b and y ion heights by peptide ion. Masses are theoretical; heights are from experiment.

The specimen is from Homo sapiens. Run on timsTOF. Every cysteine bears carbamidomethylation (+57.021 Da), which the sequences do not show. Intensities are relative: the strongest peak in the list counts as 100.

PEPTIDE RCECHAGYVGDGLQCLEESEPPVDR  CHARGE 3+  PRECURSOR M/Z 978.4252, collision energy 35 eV
* 290.146|100 [y2]
* 436.169|74 [b7++]
* 802.341|70 [b14++]
* 486.267|69 [y4]
* 938.898|67 [b16++]
* 653.259|66 [b11++]
* 1175.978|63 [b20++]
* 583.320|60 [y5]
* 743.271|60 [b5]
* 1003.419|60 [b17++]
* 1330.594|39 [y11]
* 928.437|34 [y8]
* 799.394|29 [y7]
* 1057.480|28 [y9]
* 712.362|23 [y6]

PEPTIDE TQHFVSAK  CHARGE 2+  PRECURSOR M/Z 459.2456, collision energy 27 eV
* 688.378|100 [y6]
* 367.172|40 [b3]
* 551.319|24 [y5]
* 305.182|22 [y3]
* 514.241|19 [b4]
* 404.250|16 [y4]
* 771.378|12 [b7]
* 613.309|11 [b5]
* 700.341|11 [b6]
* 816.436|11 [y7]
* 230.114|8 [b2]

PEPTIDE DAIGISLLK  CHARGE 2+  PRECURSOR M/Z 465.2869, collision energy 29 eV
* 573.397|100 [y5]
* 630.419|57 [y6]
* 460.313|51 [y4]
* 743.503|43 [y7]
* 260.197|37 [y2]

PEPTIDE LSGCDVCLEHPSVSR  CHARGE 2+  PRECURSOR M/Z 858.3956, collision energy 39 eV
* 545.304|100 [y5]
* 682.363|57 [y6]
* 533.202|43 [b5]
* 1034.428|42 [b9]
* 811.406|35 [y7]
* 1084.520|35 [y9]
* 1171.487|33 [b10]
* 262.151|30 [y2]
* 448.251|27 [y4]
* 632.271|26 [b6]
* 792.302|25 [b7]
* 905.386|24 [b8]
* 924.490|24 [y8]
* 1183.589|20 [y10]
* 1298.616|14 [y11]

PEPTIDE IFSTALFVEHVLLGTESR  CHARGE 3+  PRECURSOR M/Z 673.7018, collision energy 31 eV
* 879.973|100 [y16++]
* 953.507|47 [y17++]
* 506.283|44 [y9++]
* 549.263|43 [y5]
* 662.347|43 [y6]
* 520.277|39 [b5]
* 785.933|39 [y14++]
* 1357.751|37 [b12]
* 573.303|34 [b10++]
* 750.414|28 [y13++]
* 1239.669|27 [y11]
* 570.804|27 [y10++]
* 261.160|24 [b2]
* 1140.601|23 [y10]
* 348.192|23 [b3]
* 391.194|21 [y3]
* 1011.558|20 [y9]
* 775.431|13 [y7]
* 874.499|13 [y8]
* 693.872|10 [y12++]

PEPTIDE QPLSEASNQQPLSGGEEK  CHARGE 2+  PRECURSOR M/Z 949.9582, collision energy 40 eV
* 626.314|100 [b6]
* 462.219|86 [y4]
* 519.241|79 [y5]
* 606.273|60 [y6]
* 276.155|59 [y2]
* 1273.602|59 [y12]
* 555.277|54 [b5]
* 944.468|51 [y9]
* 1344.639|51 [y13]
* 1186.570|41 [y11]
* 1072.527|39 [y10]
* 816.410|37 [y8]
* 713.346|33 [b7]
* 827.389|33 [b8]
* 339.203|28 [b3]

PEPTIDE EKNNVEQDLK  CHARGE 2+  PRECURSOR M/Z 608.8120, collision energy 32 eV
* 959.479|100 [y8]
* 632.325|76 [y5]
* 731.393|47 [y6]
* 372.188|41 [b3]
* 503.282|40 [y4]
* 1070.511|39 [b9]
* 260.197|39 [y2]
* 845.436|32 [y7]
* 375.224|28 [y3]
* 957.427|19 [b8]
* 486.231|17 [b4]
* 585.299|16 [b5]
* 1087.574|7 [y9]

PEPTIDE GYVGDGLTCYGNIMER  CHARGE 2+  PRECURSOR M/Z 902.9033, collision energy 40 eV
* 1143.492|100 [y9]
* 548.286|88 [y4]
* 662.329|63 [y5]
* 662.314|60 [b7]
* 1143.478|60 [b11]
* 923.393|59 [b9]
* 882.414|53 [y7]
* 304.162|50 [y2]
* 1313.598|44 [y11]

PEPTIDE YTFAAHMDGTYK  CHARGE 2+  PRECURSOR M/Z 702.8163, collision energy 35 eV
* 714.313|100 [y6]
* 851.372|81 [y7]
* 993.446|72 [y9]
* 412.187|64 [b3]
* 922.409|63 [y8]
* 691.320|50 [b6]
* 937.387|49 [b8]
* 468.245|40 [y4]
* 583.272|31 [y5]
* 1095.456|23 [b10]
* 483.224|21 [b4]
* 411.224|19 [y3]
* 994.409|18 [b9]
* 554.261|16 [b5]
* 822.360|15 [b7]
* 1241.562|15 [y11]
* 265.118|13 [b2]
* 1258.520|12 [b11]
* 1140.514|7 [y10]
* 310.176|6 [y2]

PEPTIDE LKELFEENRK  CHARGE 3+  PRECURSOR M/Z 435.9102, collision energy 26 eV
* 411.709|100 [y6++]
* 596.820|96 [y9++]
* 532.772|65 [y8++]
* 468.251|54 [y7++]
* 273.653|50 [y4++]
* 822.410|46 [y6]
* 760.424|37 [b6]
* 675.342|35 [y5]
* 546.299|34 [y4]
* 935.495|34 [y7]
* 303.214|33 [y2]
* 631.381|23 [b5]
* 417.257|23 [y3]
* 371.229|16 [b3]